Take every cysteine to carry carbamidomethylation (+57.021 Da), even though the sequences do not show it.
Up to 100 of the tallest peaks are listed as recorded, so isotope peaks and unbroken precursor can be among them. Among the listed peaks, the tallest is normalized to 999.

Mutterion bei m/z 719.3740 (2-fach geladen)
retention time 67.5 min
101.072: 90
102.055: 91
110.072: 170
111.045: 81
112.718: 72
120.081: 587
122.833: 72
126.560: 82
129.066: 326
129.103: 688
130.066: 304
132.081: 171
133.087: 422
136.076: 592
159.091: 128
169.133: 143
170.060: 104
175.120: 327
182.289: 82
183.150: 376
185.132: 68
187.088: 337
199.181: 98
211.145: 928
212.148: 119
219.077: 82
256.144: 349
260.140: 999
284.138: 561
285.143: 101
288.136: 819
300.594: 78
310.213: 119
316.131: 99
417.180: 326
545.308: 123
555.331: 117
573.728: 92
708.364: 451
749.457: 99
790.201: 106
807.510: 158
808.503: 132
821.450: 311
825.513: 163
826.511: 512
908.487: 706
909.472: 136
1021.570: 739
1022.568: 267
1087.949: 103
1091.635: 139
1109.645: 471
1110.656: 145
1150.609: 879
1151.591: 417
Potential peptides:
1. TWELSLYELQR, almost certain
Mods: none | Precursor error: +2.4 ppm | Share of listed intensity explained: 43% | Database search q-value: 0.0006 | Taxon: Homo sapiens | Precursor neutral mass: 1436.733 Da | Order not shown by the fragments: T1-W2, E8-Q10
Assignments:
ion	m/z
imm Q	101.072
imm E	102.055
imm Y	136.076
imm W	159.091
y1	175.120
a2	260.140
b2	288.136
internal WE	316.131
b3	417.180
y4	545.308
y5	708.364
y6	821.450
y7	908.487
y8	1021.570
y8 M+1	1022.568
y9	1150.609

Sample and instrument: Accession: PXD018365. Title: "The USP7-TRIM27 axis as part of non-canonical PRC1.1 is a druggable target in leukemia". Sample species: Homo sapiens. The study examines how the deubiquitinase USP7 and TRIM27 contribute to the non-canonical PRC1.1 Polycomb complex in leukemia cells. GFP-tagged Polycomb subunits or USP7 were pulled down from K562 nuclear extracts, and interactors were quantified label-free. Pull-downs compared USP7 inhibitor (P22077) treatment with DMSO vehicle. GFP-Trap pull-downs from K562 nuclear extracts; short NuPAGE run, single-slice in-gel trypsin digestion; nano-LC C18 (50 cm) 90 min gradient on Q Exactive Plus, data-dependent top-10 HCD; MaxQuant LFQ/iBAQ. Conditions of this sample: strain: K562; genotype: expressing GFP-RING1B; treatment: vehicle (DMSO); extract: GFP-Trap pull-down. Protein digestion was performed with trypsin. Acquired with HCD fragmentation.